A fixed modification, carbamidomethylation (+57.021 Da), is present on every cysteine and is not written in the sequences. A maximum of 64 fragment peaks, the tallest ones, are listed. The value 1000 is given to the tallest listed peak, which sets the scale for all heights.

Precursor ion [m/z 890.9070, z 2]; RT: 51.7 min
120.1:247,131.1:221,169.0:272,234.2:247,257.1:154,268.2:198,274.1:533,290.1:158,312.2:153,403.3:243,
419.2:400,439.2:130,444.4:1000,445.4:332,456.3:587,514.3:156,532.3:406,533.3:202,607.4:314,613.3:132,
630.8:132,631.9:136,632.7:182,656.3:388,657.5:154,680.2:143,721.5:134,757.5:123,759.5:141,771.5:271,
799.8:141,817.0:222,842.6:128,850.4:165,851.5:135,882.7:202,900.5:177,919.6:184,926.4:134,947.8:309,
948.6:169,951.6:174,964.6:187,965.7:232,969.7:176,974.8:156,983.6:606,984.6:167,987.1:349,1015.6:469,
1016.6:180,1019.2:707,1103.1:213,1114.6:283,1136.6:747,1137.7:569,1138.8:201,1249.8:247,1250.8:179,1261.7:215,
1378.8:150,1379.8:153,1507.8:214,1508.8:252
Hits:
1. ICEELGDNENYPLSK	0.99
Chemical formula: C75H117N19O29S
Calculated monoisotopic mass: 1779.7985 Da
Share of listed intensity explained: 36%
Bonds covered: 10 of 14
Observed mass: 1779.799 Da
Residues the ladder does not order: I1-C2, G6-D7, P12-L13, S14-K15
Peak identities: 444.4 -> y4, 1136.6 -> y10, 1137.7 -> y10 M+1, 274.1 -> b2, 532.3 -> b4, 445.4 -> y4 M+1, 607.4 -> y5, 234.2 -> y2, 1249.8 -> y11, 403.3 -> b3, 1507.8 -> y13, 964.6 -> y8, 1250.8 -> y11 M+1, 850.4 -> y7, 514.3 -> b4-H2O, 1379.8 -> y12 M+1, 1378.8 -> y12, 721.5 -> y6

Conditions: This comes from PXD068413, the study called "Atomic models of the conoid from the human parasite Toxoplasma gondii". Taxon: Toxoplasma gondii. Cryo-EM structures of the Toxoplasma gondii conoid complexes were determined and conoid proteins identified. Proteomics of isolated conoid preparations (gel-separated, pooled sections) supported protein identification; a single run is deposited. Cleaved with trypsin. Instrument | Orbitrap Eclipse. Expect fragment mass errors of up to 0.5 m/z.